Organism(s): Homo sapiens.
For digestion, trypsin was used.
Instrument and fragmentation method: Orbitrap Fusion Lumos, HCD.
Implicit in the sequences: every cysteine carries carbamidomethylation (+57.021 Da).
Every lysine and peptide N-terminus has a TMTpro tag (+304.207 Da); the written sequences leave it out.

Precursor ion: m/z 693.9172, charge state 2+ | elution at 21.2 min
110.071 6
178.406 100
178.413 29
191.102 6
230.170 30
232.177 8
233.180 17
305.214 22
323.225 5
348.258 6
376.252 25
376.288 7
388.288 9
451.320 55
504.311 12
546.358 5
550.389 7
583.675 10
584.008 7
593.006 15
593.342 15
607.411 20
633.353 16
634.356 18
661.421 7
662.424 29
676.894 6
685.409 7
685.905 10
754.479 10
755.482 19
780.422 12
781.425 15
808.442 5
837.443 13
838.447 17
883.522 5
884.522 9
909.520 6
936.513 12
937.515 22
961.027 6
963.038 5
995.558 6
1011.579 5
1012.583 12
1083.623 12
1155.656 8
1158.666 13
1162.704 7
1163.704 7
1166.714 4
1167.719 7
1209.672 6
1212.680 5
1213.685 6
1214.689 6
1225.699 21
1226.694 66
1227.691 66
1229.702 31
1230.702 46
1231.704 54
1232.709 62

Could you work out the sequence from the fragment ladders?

The neutral mass is 1385.820 Da for the 2+ precursor at m/z 693.9172.

Series: y; read from: C-terminus; start: water plus a proton (19.018):
y1 451.320: +432.302 = K(+304.21)
y2 550.389: +99.069 = V
y3 607.411: +57.022 = G
y4 754.479: +147.068 = F
y5 883.522: +129.043 = E
y6 1011.579: +128.057 = Q
From the last y ion up to MH+: 375.25 = A with the terminal +304.21

b series, reading in from the N-terminus, initial value a proton (1.007):
b1 376.252: +375.245 = A with the terminal +304.21
b2 504.311: +128.059 = Q
b3 633.353: +129.042 = E
b4 780.422: +147.069 = F
b5 837.443: +57.021 = G
b6 936.513: +99.070 = V
Gap between the last b ion and the whole peptide (MH+, less water): 432.30 = K(+304.21)

Match: AQEFGVK, calculated mass 1385.816 Da.

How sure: 99%
Identified fragments: 305.214 -> whole tag; 348.258 -> a1; 376.252 -> b1; 451.320 -> y1; 504.311 -> b2; 550.389 -> y2; 607.411 -> y3; 633.353 -> b3; 685.409 -> p-NH3^2+; 685.905 -> p-NH3^2+ 13C; 754.479 -> y4; 780.422 -> b4; 837.443 -> b5; 883.522 -> y5; 936.513 -> b6; 1011.579 -> y6